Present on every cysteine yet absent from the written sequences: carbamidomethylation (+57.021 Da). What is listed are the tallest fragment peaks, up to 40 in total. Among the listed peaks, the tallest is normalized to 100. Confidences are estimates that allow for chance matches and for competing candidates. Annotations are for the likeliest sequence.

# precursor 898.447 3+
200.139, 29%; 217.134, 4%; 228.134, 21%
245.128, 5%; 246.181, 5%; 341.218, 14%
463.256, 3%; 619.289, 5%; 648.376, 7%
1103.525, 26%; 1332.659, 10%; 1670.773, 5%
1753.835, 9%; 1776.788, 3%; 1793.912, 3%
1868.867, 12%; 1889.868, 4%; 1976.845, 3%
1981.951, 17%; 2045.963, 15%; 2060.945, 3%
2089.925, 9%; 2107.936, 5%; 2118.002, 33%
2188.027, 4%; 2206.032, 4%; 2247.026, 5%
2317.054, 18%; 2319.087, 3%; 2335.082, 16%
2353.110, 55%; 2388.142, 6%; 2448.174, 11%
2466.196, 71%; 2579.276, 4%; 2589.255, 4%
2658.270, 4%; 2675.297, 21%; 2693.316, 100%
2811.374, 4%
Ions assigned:
  246.181 y_2
  648.376 y_6
  1753.835 y_15
  1868.867 y_16
  1981.951 y_17
  2206.032 y_19
  1103.525 y_19^2+
  2353.110 y_20
  2466.196 y_21
  2579.276 y_22
  228.134 b_2
  341.218 b_3
  1670.773 b_14
  2045.963 b_17
  2335.082 b_20
  2188.027 y_19-H2O
  2317.054 b_20-H2O
  200.139 a_2
  2693.316 precursor
Peptide call: NILFSHLDENERSDIFDAMSLVK
Match probability: 0.99
Modifications: none
Molecular formula: C118H185N31O39S
Theoretical neutral mass: 2692.3167 Da
Share of listed intensity explained: 74%
Cleavages seen: 11 of 22
Organism: Nematostella vectensis
Measured neutral mass: 2692.319 Da
Residues whose order the peaks leave open: S5-H6, E9-D14, I15-D17, A18-S20, V22-K23

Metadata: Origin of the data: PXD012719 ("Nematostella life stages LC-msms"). Species: Nematostella vectensis. Enzymatic digestion was performed using trypsin. Instrument: Q Exactive. Where isotope peaks gave a fragment's charge, it was converted to its singly charged m/z.